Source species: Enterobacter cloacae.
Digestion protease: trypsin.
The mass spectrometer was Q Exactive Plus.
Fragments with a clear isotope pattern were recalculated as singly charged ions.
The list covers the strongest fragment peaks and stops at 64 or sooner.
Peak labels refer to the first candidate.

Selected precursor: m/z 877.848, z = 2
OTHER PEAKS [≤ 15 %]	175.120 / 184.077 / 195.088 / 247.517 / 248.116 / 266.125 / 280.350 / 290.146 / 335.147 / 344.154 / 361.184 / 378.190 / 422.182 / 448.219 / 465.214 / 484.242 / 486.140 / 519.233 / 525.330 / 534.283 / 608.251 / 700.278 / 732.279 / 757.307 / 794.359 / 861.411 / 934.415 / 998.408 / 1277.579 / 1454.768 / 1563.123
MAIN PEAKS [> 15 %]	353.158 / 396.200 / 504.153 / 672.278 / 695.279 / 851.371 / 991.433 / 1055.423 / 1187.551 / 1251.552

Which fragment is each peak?
- 175.120: y1 +R
- 290.146: y2 +D
- 361.184: y3 +A
- 448.219: y4 +S
- 608.251: y5 +C[+57.0215]
- 695.279: y6 +S
- 794.359: y7 +V
- 851.371: y8 +G
- 998.408: y9 +M[+15.9949]
- 1055.423: y10 +G
- 1251.552: y12 +PV
- 195.088: b2 +HG
- 266.125: b3 +A
- 353.158: b4 +S
- 504.153: b5 +C[+47.9847]
- 700.278: b7 +PV
- 757.307: b8 +G
- 344.154: y3-NH3
- 934.415: y9-CH4SO
- 991.433: y10-CH4SO
- 1187.551: y12-CH4SO
- 248.116: b3-H2O
- 335.147: b4-H2O
- 486.140: b5-H2O
- 672.278: a7

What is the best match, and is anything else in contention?
HGASC[+47.9847]PVGM[+15.9949]GVSC[+57.0215]SADR (probable)

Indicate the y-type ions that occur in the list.
y1, y2, y3, y4, y5, y6, y7, y8, y9, y10 and y12.

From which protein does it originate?
Fumarate hydratase class I (HWQ14_17640, A0A7H8UI07), residues 306 to 322 (shared; other genes: 9).

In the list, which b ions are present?
b2, b3, b4, b5, b7 and b8.

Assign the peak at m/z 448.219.
What appears at m/z 448.219 is y4, namely the last 4 residues (SADR), charge 1+.